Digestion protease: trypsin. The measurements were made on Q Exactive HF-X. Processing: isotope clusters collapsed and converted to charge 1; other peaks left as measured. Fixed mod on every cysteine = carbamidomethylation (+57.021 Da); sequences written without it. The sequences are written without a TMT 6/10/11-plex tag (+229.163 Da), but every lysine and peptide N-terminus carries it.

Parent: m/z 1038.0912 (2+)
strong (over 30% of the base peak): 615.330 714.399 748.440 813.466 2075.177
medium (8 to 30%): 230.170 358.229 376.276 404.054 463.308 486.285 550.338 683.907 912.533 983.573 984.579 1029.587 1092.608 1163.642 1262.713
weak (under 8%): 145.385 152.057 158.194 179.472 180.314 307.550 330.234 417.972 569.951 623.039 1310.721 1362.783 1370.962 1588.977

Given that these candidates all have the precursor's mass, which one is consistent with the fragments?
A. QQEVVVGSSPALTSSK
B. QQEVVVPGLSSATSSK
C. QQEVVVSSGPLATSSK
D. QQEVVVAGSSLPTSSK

D fits best. Ion matches (b and y): 11 for A, 11 for B, 11 for C and 14 for D.

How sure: 99%
Labelled peaks:
mz,ion
376.276,y1
463.308,y2
550.338,y3
748.440,y5
1092.608,y9
1163.642,y10
1262.713,y11
358.229,b1
486.285,b2
615.330,b3
714.399,b4
813.466,b5
912.533,b6
983.573,b7
1310.721,b11-17
330.234,a1
2075.177,precursor
230.170,cleaved tag
984.579,b7 isotope